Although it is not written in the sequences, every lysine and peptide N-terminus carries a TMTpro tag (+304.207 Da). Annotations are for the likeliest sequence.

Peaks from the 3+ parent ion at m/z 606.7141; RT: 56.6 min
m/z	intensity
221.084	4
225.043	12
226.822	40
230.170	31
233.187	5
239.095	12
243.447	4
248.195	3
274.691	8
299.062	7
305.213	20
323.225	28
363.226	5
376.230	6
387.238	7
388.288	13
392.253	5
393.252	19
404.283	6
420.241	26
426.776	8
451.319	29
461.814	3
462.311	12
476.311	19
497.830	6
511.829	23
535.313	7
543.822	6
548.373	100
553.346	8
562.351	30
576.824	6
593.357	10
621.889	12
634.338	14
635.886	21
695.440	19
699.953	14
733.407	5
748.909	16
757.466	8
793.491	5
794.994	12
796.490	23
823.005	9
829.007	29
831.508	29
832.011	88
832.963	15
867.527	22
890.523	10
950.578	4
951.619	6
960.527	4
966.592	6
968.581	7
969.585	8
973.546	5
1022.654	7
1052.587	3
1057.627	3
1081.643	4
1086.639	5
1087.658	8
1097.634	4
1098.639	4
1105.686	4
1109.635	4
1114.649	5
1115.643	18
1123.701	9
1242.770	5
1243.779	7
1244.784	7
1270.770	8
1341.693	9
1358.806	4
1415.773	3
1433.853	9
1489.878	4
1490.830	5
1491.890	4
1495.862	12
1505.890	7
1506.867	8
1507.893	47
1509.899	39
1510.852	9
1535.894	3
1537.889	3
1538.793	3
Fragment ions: y1 +K 451.32, y2 +P 548.37, y2^2 274.69, y3 +F 695.44, y4 +T 796.49, y5 +A 867.53, y6 +V 966.59, y7^2 +K 699.95, b1 +D 420.24, b2^2 +K 426.78, b3 +V 951.62, b3^2 476.31, b4 +A 1022.65, b4^2 511.83, b5 +T 1123.70, b5^2 562.35, b6 +F 1270.77, b6^2 635.89, b5-H2O 1105.69, b5-H2O^2 553.35, a6 1242.77, whole tag 305.21
Peptide: DKVATFPK
Confidence in the match: 99%
PTMs: only the fixed ones; Monoisotopic mass: 1817.1233 Da; Intensity explained: 35%; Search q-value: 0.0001; Residues whose order the peaks leave open: none

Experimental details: The proteins had been digested by trypsin. Tandem mass spectra were obtained on Orbitrap Fusion Lumos.